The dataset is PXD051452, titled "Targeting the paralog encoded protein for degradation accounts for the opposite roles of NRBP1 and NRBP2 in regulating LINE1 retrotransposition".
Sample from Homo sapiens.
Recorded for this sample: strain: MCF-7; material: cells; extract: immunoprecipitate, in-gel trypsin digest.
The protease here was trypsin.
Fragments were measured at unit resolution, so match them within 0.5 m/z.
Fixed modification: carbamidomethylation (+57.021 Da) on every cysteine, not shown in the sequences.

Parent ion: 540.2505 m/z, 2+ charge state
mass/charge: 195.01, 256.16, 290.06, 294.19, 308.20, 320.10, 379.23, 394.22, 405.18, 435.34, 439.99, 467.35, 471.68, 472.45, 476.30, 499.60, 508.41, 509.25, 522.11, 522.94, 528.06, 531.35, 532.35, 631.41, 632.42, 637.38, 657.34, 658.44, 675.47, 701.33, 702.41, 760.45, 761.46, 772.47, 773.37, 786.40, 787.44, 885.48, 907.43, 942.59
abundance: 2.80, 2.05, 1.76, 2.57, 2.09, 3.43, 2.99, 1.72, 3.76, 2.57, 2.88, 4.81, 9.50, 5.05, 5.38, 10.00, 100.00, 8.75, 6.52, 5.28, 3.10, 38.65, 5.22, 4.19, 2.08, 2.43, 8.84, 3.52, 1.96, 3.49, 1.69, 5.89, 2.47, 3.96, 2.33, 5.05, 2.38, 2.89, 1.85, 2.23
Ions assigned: none made
Top candidate: not identified
Neutral mass: 1078.486 Da